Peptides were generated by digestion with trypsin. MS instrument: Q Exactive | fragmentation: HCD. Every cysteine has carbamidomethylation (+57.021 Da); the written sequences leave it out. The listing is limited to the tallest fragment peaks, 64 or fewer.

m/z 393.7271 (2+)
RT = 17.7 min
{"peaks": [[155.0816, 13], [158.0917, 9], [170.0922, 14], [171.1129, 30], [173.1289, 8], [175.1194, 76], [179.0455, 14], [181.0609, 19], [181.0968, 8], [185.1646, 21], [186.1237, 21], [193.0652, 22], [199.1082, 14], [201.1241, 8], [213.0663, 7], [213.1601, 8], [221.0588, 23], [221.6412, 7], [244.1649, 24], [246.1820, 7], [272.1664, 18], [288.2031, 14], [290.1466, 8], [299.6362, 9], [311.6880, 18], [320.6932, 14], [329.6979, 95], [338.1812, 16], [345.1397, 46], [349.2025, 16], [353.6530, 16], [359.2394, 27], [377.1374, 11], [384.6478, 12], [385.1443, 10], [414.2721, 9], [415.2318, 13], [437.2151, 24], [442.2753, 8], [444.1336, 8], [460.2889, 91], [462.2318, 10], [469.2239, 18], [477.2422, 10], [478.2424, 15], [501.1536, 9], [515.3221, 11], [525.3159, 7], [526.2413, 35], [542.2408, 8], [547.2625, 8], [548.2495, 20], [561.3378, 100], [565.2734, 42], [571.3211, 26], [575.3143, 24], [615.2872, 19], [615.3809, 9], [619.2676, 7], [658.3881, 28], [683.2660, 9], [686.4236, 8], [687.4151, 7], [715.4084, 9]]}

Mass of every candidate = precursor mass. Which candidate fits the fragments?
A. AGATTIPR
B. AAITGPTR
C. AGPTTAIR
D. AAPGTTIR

(C)
Matched b and y ions per candidate: 5 for A, 2 for B, 8 for C and 3 for D.

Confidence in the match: secure, 99%
Fragment matches: 561.3378 (y5) | 329.6979 (y6^2) | 460.2889 (y4) | 175.1194 (y1) | 171.1129 (int. PT-CO) | 658.3881 (y6) | 359.2394 (y3) | 272.1664 (y5-H2O^2) | 349.2025 (y7-H2O^2) | 320.6932 (y6-H2O^2) | 288.2031 (y2) | 199.1082 (int. PT) | 155.0816 (int. GP) | 715.4084 (y7) | 158.0917 (y1-NH3) | 181.0968 (int. PT-H2O) | 442.2753 (y4-H2O) | 221.6412 (y4-H2O^2)